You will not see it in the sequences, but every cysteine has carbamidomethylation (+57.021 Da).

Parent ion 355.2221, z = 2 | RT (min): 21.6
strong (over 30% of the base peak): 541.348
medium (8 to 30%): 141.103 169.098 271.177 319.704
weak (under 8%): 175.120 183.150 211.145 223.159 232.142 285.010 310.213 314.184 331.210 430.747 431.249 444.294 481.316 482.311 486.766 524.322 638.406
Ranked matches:
- APPLVGR [confident, 99%]
PTMs: none
Calculated monoisotopic mass: 708.4283 Da
Precursor error: +2.0 ppm
Matched intensity: 95%
Cleavages seen: 6 of 6
Organism: Homo sapiens
Order taken from the database: none
Interpreted peaks:
141.103	a2
169.098	b2
175.120	y1
183.150	int PL-CO
211.145	int PL
232.142	y2
271.177	y5^2+
310.213	int PLV
314.184	y3-NH3
319.704	y6^2+
331.210	y3
444.294	y4
524.322	y5-NH3
541.348	y5
638.406	y6

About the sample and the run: The sample under study is from Homo sapiens. Peptides were generated by digestion with trypsin. Fragmented using HCD.